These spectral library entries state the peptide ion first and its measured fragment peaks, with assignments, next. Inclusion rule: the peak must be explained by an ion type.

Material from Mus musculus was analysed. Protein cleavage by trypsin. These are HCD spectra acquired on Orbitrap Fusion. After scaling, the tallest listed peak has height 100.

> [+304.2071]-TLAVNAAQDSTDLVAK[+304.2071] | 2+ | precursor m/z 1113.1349
(305.216, 48.9)(tag ion) (378.268, 22.2)(a1) (406.264, 48.3)(b1) (451.322, 100.0)(y1) (519.348, 45.2)(b2)
(522.359, 71.2)(y2) (590.386, 70.3)(b3) (621.428, 38.9)(y3) (689.456, 40.6)(b4) (734.519, 26.0)(y4)
(803.500, 42.5)(b5) (874.531, 31.5)(b6) (945.569, 29.4)(b7) (1037.624, 30.0)(y7) (1188.653, 19.8)(b9)
(1491.778, 22.2)(b12) (1604.842, 14.6)(b13)
Confidence: 0.99

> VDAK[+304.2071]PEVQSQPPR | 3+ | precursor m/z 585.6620
(175.120, 14.5)(y1) (187.108, 10.2)(a2) (199.108, 15.1)(PE-CO internal) (215.103, 41.0)(b2) (227.103, 31.9)(PE internal)
(286.141, 9.1)(b3) (305.215, 43.6)(tag ion) (326.172, 11.5)(PEV internal) (352.199, 11.8)(y3-NH3) (369.226, 18.9)(y3)
(497.285, 6.7)(y4) (504.349, 18.8)(AK[+304.2071] internal) (519.272, 15.8)(y9++) (619.377, 16.6)(DAK[+304.2071] internal) (690.451, 7.9)(a4)
(712.375, 38.9)(y6) (718.445, 29.1)(b4) (770.946, 7.3)(y11++) (811.444, 34.2)(y7) (940.488, 15.3)(y8)
(1019.532, 7.3)(y9-H2O) (1037.540, 100.0)(y9)
Confidence: 0.99

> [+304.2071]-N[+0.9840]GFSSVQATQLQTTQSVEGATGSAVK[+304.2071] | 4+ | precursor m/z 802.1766
(101.072, 13.1)(immonium Q) (120.081, 7.6)(immonium F) (173.093, 4.8)(AT internal) (200.104, 6.1)(QA internal) (212.104, 8.6)(TQ-H2O internal)
(228.136, 7.7)(VQ internal) (230.115, 19.8)(TQ internal) (242.151, 5.9)(QL internal) (305.217, 6.6)(tag ion) (315.168, 5.2)(SVQ internal)
(370.210, 5.1)(QLQ internal) (420.245, 22.7)(b1) (451.324, 100.0)(y1) (477.266, 13.2)(b2) (550.393, 92.5)(y2)
(621.430, 28.1)(y3) (624.337, 13.4)(b3) (708.462, 18.3)(y4) (711.370, 18.7)(b4) (765.485, 32.6)(y5)
(770.401, 5.7)(a5) (780.391, 38.2)(b5-H2O) (798.401, 51.1)(b5) (848.523, 5.1)(y6-H2O) (866.532, 20.6)(y6)
(869.471, 5.7)(a6) (879.457, 13.6)(b6-H2O) (897.470, 55.5)(b6) (976.579, 5.4)(y8-H2O) (994.592, 12.8)(y8)
(1025.529, 35.7)(b7) (1096.566, 20.1)(b8) (1105.624, 8.0)(y9-H2O) (1123.637, 14.9)(y9) (1179.611, 6.9)(b9-H2O)
(1197.616, 9.7)(b9) (1325.673, 10.2)(b10) (1438.759, 6.4)(b11)
Confidence: 0.99

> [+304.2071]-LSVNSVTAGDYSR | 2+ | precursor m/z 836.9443
(112.087, 6.5)(immonium R-NH3) (136.076, 9.5)(immonium Y) (158.092, 8.7)(y1-NH3) (175.119, 37.0)(y1) (305.215, 31.4)(tag ion)
(390.305, 15.4)(a1) (418.299, 46.4)(b1) (425.215, 100.0)(y3) (505.331, 23.9)(b2) (523.215, 6.0)(y4-NH3)
(604.401, 16.6)(b3) (718.446, 8.7)(b4) (769.347, 22.8)(y7) (805.475, 14.5)(b5) (827.941, 31.0)(prec-H2O++)
(828.431, 13.4)(prec-NH3++) (904.542, 11.0)(b6) (955.451, 16.5)(y9) (1069.494, 34.2)(y10) (1076.622, 8.4)(b8)
(1168.558, 17.9)(y11) (1248.678, 27.6)(b10) (1255.592, 61.3)(y12)
Confidence: 0.99

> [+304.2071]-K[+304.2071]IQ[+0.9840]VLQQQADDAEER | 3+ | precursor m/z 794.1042
(175.119, 44.9)(y1) (304.162, 52.8)(y2) (305.216, 17.1)(tag ion) (369.263, 30.9)(b1++) (425.806, 21.6)(b2++)
(490.327, 82.0)(b3++) (504.243, 100.0)(y4) (539.861, 60.8)(b4++) (596.403, 58.2)(b5++) (619.269, 62.1)(y5)
(660.432, 43.1)(b6++) (724.463, 23.7)(b7++) (734.297, 13.6)(y6) (788.103, 11.2)(prec-H2O+++) (788.427, 18.3)(prec-NH3+++)
(788.494, 16.5)(b8++) (805.334, 26.7)(y7) (916.367, 12.7)(y8-NH3) (933.392, 28.2)(y8) (1044.422, 16.7)(y9-NH3)
(1061.452, 33.0)(y9) (1172.485, 19.0)(y10-NH3) (1189.507, 38.4)(y10) (1302.592, 38.7)(y11) (1401.662, 17.9)(y12)
(1530.708, 17.8)(y13) (1643.792, 21.2)(y14)
Confidence: 0.99

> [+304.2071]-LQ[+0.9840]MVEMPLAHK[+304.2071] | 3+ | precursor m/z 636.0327
(102.055, 13.2)(immonium E) (104.053, 21.5)(immonium M) (110.071, 13.9)(immonium H) (181.108, 6.2)(AH-CO internal) (183.149, 11.6)(PL-CO internal)
(209.103, 8.1)(AH internal) (211.144, 8.9)(PL internal) (294.694, 41.8)(y2++) (305.215, 20.5)(tag ion) (330.212, 18.6)(y3++)
(390.305, 6.2)(a1) (418.299, 25.1)(b1) (435.281, 23.5)(y5++) (451.321, 98.8)(y1) (547.342, 25.0)(b2)
(588.380, 38.6)(y2) (659.418, 25.3)(y3) (678.383, 57.4)(b3) (749.455, 6.4)(a4) (772.500, 9.0)(y4)
(777.452, 34.2)(b4) (869.555, 25.2)(y5) (878.501, 5.6)(a5) (906.494, 100.0)(b5) (1000.591, 5.7)(y6)
(1037.536, 40.5)(b6) (1247.674, 5.9)(b8)
Confidence: 0.99